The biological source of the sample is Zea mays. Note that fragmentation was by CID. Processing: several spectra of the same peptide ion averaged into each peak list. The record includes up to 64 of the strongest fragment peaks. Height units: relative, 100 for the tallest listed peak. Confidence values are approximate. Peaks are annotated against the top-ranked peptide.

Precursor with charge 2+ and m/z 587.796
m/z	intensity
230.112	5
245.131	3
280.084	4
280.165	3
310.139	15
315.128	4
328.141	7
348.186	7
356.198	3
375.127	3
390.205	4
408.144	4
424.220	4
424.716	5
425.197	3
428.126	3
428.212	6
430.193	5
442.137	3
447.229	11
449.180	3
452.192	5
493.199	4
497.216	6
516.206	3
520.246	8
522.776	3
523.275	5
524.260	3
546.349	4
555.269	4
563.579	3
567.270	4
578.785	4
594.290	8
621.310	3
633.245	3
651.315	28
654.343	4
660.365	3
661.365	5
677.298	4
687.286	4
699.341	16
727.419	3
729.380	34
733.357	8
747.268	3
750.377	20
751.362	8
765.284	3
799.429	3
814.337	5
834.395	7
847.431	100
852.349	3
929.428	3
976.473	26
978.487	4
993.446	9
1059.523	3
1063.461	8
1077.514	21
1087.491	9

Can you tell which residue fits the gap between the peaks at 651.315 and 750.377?
The residue mass of valine (V) is 99.068, which matches the gap of 99.062.

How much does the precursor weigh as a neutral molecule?
Applying (m/z − 1.00728) × 2 yields 1173.577 Da.

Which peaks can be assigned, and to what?
390.21 -> y4, 447.23 -> y5 +G, 594.29 -> y6 +F, 651.32 -> y7 +G, 750.38 -> y8 +V, 847.43 -> y9 +P, 424.22 -> y9^2, 976.47 -> y10 +E, 1077.51 -> y11 +T, 328.14 -> b3 +PTE, 425.20 -> b4 +P, 524.26 -> b5 +V, 430.19 -> y5-NH3, 733.36 -> y8-NH3, 1059.52 -> y11-H2O, 310.14 -> b3-H2O, 578.79 -> prec-H2O^2

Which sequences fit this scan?
* PTEPVGFGGASR 99%

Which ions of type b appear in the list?
b3, b4 and b5.

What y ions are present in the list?
y4, y5, y6, y7, y8, y9, y10 and y11.

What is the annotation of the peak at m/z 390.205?
m/z 390.205 corresponds to y4, i.e. the last 4 residues (GASR), charge 1+.